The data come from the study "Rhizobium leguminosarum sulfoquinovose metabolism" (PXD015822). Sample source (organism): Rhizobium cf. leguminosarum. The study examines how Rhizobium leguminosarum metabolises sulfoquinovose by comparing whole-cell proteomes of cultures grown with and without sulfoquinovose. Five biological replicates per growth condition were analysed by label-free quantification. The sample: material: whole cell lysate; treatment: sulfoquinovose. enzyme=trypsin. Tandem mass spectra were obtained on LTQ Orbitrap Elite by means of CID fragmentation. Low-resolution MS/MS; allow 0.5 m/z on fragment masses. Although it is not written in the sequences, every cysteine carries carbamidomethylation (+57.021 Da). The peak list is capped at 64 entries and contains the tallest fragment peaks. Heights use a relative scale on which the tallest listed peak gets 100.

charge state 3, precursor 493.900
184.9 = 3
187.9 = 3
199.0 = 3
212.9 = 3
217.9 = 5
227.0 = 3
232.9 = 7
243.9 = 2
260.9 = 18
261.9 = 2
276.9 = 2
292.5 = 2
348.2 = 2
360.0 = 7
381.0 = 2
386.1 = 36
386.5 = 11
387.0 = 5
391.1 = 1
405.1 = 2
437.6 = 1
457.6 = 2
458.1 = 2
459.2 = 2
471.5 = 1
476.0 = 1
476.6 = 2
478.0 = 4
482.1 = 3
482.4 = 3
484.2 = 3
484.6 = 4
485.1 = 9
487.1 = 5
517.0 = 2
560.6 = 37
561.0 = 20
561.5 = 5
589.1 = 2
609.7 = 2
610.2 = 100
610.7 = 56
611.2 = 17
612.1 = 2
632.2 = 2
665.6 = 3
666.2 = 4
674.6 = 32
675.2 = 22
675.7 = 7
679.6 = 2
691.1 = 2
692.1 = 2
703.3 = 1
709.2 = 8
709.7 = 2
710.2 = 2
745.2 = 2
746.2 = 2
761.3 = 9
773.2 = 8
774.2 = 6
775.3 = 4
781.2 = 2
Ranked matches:
  MEVFSDERPVDR (almost certain, 98%)
Mods: none
Explained intensity: 48%
Bond coverage: 5 of 11
Residues the ladder does not order: S5-D6, E7-R12
Assigned peaks:
610.2,y10++
560.6,y9++
386.1,y6++
674.6,y11++
260.9,b2+
709.2,b6+
232.9,a2+
360.0,b3+
487.1,y8++